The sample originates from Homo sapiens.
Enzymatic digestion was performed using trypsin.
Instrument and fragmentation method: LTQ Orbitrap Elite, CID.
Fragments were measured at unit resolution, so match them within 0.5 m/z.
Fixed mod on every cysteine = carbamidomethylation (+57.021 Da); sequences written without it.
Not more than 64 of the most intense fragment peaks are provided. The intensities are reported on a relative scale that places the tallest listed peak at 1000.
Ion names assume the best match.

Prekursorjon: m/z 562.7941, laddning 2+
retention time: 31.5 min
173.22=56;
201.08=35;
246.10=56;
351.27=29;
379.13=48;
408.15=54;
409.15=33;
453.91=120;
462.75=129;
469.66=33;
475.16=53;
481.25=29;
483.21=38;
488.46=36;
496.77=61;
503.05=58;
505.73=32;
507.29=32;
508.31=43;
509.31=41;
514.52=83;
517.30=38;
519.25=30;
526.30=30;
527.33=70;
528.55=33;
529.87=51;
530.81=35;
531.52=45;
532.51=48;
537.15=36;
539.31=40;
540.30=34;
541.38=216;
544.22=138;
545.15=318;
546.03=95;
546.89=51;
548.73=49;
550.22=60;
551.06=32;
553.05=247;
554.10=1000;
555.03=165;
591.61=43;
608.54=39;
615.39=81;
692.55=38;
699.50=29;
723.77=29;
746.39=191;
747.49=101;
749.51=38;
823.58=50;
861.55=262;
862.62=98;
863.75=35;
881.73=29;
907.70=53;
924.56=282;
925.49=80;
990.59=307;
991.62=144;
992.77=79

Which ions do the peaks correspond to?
{"514.52": "y4", "615.39": "y5", "746.39": "y6", "861.55": "y7", "990.59": "y8", "554.10": "precursor-18^2", "747.49": "y6 M+1", "862.62": "y7 M+1", "991.62": "y8 M+1"}

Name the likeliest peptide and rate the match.
K[Label:13C(6)]EDMTYAVR[Label:13C(6)] - very high

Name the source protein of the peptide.
Serine/arginine-rich splicing factor 1 (SRSF1, Q07955), residues 165 to 173.